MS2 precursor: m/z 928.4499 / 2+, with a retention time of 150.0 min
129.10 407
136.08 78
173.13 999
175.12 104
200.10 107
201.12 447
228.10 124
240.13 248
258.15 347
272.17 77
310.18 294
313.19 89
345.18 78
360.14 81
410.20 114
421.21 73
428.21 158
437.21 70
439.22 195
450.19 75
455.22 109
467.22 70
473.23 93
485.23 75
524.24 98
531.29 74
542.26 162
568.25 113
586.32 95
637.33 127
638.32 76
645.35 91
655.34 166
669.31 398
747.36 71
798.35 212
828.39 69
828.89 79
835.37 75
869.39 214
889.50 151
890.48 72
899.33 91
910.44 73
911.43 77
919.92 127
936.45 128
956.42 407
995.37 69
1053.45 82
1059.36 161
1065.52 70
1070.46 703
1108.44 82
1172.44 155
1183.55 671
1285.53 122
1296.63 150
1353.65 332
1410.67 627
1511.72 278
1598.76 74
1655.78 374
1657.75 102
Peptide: SIGSTGGLLNSAETEEKY (high)
PTMs: none
Formula: C78H126N20O32
Theoretical neutral mass: 1854.8847 Da
Precursor error: +0.3 ppm
Bond coverage: 14 of 17
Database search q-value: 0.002
Peptide ends: one end was not made by the enzyme
Labelled peaks:
imm. Y	136.08
a2	173.13
b2	201.12
b3-H2O	240.13
b3	258.15
y2	310.18
b4	345.18
y3-H2O	421.21
b5-H2O	428.21
y3	439.22
b6-H2O	485.23
b7-H2O	542.26
b8-H2O	655.34
y5	669.31
y14-H2O 2+	747.36
y6	798.35
y16 2+	828.39
y16 2+ 13C	828.89
y7	869.39
y8	956.42
y9	1070.46
y10	1183.55
y11	1296.63
y12	1353.65
y13	1410.67
y14	1511.72
y15	1598.76
y16	1655.78

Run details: Sample conditions: organism: Synechococcus; treatment: cyanophage infection. Protein digestion was performed with trypsin. These are HCD spectra acquired on Q Exactive.